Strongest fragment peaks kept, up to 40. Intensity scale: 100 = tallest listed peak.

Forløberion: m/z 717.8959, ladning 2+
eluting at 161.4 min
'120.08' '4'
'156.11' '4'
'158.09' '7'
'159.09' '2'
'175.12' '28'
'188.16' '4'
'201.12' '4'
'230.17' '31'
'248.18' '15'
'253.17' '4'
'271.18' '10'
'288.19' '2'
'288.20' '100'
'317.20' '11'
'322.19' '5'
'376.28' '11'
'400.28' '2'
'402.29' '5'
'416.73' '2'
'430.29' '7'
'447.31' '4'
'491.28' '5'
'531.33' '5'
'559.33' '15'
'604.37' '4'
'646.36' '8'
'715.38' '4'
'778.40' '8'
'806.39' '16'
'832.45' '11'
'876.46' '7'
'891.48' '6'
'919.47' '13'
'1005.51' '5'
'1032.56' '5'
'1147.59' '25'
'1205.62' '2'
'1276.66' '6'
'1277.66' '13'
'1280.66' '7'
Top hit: (tmt)-SLESC(cam)LLDLR, probability 99%
Modifications: a TMT 6/10/11-plex tag on the N-terminus and carbamidomethylation on C5; Calculated mass: 1433.7751 Da; Bond coverage: 9 of 9; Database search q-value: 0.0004; Protein: Protein FAM83H (FAM83H, Q6ZRV2); Residues: 785-794; Species: Homo sapiens; Order not shown by the fragments: none
Peak annotations:
y1 175.12
y2 288.20
y7 876.46
y8 1005.51
b1 317.20
b2 430.29
b3 559.33
b4 646.36
b5 806.39
b6 919.47
b7 1032.56
b8 1147.59
y1-NH3 158.09
y2-NH3 271.18
a2 402.29
a3 531.33
a5 778.40
a6 891.48
whole tag 230.17

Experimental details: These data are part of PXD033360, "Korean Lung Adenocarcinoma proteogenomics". The origin of the sample is Homo sapiens. Sample details: material: lung tissue; clinical group: never-smoker lung adenocarcinoma without EGFR or ALK alteration; extract: tryptic peptides, high-pH reversed-phase fraction, global proteome; fraction: 18. For digestion, trypsin was used. Spectra from Q Exactive, fragmentation method HCD.